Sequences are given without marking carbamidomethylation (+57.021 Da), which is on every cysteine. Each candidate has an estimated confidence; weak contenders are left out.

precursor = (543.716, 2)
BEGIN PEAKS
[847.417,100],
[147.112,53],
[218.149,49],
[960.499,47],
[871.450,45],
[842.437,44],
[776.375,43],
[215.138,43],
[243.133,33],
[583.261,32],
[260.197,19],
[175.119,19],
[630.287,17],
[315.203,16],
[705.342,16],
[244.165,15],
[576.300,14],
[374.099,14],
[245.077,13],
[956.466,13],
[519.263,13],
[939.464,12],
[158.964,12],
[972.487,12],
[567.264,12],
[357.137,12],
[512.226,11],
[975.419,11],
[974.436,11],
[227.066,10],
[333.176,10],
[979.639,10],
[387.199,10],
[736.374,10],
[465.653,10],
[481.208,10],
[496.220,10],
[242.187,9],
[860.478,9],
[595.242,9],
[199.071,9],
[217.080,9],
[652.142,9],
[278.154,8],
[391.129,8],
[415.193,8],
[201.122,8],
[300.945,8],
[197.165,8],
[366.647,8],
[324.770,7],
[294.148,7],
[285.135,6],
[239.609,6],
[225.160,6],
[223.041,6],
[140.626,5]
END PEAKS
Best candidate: EDM[Oxidation]QAAM[Oxidation]MK
Estimated confidence: 50%
Not ruled out: EDM[Oxidation]QAAMM[Oxidation]K [40%]
Precursor neutral mass: 1085.417 Da
Fragment annotation, assuming the first:
* 147.112 = y(1)
* 278.154 = y(2)
* 496.220 = y(4)
* 567.264 = y(5)
* 245.077 = b(2)
* 227.066 = b(2)-H2O
* 374.099 = b(3)-H2O
* 217.080 = a(2)

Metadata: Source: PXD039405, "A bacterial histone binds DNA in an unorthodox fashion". Sample details: organism: Bdellovibrio bacteriovorus; material: cells; extract: whole cell extract; method: Q Exactive, HCD, 120 min gradient. Enzyme used for proteolysis: trypsin. The fragmentation method was HCD.